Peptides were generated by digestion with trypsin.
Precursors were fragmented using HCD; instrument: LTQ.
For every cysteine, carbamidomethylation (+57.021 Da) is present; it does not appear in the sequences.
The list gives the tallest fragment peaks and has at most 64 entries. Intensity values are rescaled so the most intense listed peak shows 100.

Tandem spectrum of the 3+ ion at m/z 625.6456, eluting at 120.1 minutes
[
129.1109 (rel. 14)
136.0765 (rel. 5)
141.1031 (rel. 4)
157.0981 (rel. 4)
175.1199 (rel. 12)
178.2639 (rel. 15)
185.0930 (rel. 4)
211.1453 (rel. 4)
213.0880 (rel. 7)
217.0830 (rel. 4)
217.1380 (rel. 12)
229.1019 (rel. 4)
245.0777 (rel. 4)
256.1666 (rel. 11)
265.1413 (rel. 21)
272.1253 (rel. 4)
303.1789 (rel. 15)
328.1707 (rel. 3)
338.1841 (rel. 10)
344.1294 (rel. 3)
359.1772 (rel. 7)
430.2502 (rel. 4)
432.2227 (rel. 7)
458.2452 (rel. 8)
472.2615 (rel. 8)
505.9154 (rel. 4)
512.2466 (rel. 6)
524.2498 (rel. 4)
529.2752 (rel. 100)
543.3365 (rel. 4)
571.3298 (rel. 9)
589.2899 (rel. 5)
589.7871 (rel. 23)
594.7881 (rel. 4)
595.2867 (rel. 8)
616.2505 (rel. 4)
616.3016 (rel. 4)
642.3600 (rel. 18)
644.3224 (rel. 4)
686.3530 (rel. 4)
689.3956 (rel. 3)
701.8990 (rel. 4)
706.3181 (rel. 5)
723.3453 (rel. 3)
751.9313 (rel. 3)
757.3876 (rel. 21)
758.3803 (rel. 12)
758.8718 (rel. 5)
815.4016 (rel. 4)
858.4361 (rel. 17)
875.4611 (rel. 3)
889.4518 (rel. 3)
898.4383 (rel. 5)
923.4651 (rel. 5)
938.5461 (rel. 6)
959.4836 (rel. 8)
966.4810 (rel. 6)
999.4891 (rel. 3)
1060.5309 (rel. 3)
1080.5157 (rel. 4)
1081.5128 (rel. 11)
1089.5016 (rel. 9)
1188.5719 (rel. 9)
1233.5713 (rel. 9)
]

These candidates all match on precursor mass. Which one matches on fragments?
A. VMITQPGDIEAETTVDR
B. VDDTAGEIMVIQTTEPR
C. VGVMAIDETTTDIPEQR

C
Matched b and y ions per candidate: 1 for A, 2 for B and 18 for C.

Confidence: high, 99%
Peak annotations: y4 529.2752; y6 757.3876; y4^2 265.1413; y5 642.3600; y7 858.4361; y2 303.1789; y1 175.1199; b3 256.1666; b6 571.3298; b12 1233.5713; y8 959.4836; b5 458.2452; y10^2 595.2867; y3 432.2227; GVMA internal 359.1772; y4-NH3 512.2466; b9-H2O 898.4383; b8 815.4016; b7 686.3530; DE internal 245.0777; b2 157.0981; TD internal 217.0830; IP internal 211.1453; a5 430.2502; a6 543.3365; b10-H2O 999.4891; y9 1060.5309